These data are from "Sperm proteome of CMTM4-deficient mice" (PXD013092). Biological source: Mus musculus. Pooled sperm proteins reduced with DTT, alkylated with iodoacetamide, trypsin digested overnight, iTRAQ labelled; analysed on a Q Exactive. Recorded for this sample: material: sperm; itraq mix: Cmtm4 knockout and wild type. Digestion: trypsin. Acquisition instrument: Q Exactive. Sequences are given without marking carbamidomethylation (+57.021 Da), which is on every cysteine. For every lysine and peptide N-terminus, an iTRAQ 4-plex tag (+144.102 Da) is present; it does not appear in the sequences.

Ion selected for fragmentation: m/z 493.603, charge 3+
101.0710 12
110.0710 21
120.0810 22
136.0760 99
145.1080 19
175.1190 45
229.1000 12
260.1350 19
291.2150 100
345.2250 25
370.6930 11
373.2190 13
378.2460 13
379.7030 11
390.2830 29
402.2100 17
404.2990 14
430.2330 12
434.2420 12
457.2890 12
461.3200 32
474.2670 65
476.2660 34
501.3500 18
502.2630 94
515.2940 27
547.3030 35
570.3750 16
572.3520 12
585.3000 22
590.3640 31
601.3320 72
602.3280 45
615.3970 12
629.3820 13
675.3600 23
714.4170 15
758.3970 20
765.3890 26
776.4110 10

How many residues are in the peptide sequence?
The peptide has 11 residues.

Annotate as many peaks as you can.
175.1190 y1 +R, 474.2670 y4 +GIE, 602.3280 y5 +Q, 765.3890 y6 +Y, 260.1350 b1 +D, 373.2190 b2 +I, 502.2630 b3 +E, 601.3320 b4 +V, 714.4170 b5 +L, 585.3000 y5-NH3, 345.2250 a2, 101.0710 imm(Q), 136.0760 imm(Y), 145.1080 intact tag

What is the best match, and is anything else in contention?
#1 DIEVLYQGIER | 99%

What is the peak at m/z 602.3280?
You are looking at y5 at m/z 602.3280, which corresponds to the last 5 residues (QGIER), charge 1+.